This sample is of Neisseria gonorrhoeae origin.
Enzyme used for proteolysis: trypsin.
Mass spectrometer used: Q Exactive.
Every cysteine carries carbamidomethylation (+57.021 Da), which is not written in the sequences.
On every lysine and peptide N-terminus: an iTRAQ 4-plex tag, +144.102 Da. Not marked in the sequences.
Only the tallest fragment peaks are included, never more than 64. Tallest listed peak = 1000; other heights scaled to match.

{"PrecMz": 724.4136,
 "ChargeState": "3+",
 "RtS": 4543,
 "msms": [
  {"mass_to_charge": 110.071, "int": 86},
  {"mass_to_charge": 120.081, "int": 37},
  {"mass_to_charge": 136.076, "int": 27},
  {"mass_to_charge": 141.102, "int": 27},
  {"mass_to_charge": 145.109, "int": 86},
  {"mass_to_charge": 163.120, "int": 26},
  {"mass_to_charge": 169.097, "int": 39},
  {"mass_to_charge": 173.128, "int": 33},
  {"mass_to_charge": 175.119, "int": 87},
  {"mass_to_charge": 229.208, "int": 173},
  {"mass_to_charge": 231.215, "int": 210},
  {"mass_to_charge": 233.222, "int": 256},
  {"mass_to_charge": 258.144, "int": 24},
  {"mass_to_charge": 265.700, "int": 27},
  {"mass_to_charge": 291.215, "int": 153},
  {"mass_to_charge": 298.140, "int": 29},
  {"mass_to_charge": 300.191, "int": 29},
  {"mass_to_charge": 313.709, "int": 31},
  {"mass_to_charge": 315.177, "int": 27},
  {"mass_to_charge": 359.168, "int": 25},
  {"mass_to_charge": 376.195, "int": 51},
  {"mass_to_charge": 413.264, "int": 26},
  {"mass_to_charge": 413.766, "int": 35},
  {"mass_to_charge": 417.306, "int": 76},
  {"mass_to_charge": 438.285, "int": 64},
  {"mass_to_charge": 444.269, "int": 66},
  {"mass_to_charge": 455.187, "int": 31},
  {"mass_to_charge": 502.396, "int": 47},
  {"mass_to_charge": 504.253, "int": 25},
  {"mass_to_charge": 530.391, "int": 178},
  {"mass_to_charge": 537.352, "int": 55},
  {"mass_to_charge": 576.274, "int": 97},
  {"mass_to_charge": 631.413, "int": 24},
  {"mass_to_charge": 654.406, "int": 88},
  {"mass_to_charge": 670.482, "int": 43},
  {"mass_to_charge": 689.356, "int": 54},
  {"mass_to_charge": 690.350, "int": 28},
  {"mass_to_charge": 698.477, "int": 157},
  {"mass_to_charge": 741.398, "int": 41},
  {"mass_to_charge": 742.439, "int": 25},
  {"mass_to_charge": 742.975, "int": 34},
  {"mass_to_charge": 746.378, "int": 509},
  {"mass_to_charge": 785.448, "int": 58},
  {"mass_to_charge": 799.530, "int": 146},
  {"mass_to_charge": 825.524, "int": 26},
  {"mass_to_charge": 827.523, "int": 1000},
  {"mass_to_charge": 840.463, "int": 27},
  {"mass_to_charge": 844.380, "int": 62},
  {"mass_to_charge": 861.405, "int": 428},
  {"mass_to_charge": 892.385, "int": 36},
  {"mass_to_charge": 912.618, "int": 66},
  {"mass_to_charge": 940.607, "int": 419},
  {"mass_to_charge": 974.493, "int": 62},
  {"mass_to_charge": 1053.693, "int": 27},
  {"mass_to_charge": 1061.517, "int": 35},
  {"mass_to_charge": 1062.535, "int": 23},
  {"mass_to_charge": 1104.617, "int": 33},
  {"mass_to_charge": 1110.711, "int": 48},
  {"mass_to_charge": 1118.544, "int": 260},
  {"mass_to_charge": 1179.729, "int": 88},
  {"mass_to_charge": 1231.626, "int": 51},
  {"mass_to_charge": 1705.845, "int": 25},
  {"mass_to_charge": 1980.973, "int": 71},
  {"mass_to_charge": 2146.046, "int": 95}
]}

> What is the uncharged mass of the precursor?
Result 2170.219 Da; calc: (m/z − 1.00728) × 3.

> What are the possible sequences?
1. KIPAEIIGSIN(deam)GIAENSR | near certain, 99%

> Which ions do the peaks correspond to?
| m/z | ion |
|---|---|
| 141.102 | int(PA-28) |
| 145.109 | intact tag |
| 169.097 | int(PA) |
| 175.119 | y1 |
| 258.144 | int(IGS) |
| 265.700 | b2^2 |
| 298.140 | int(PAE) |
| 359.168 | y3-17 |
| 376.195 | y3 |
| 417.306 | b1 |
| 502.396 | a2 |
| 530.391 | b2 |
| 576.274 | y5 |
| 670.482 | a4 |
| 689.356 | y6 |
| 698.477 | b4 |
| 746.378 | y7 |
| 799.530 | a5 |
| 827.523 | b5 |
| 844.380 | y8-17 |
| 861.405 | y8 |
| 912.618 | a6 |
| 940.607 | b6 |
| 974.493 | y9 |
| 1053.693 | b7 |
| 1061.517 | y10 |
| 1110.711 | b8 |
| 1118.544 | y11 |
| 1179.729 | b9-18 |
| 1231.626 | y12 |

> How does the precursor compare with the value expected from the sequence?
Theory gives m/z 724.4140; the error is then -0.5 ppm.

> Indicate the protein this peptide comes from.
Lon protease (lon, A0A6G7API9), residues 151 to 168.

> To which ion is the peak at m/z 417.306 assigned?
m/z: 417.306 | Ion: b1 | Description: the first residue (K), charge 1+

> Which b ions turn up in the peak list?
b1, b2, b4, b5, b6, b7 and b8.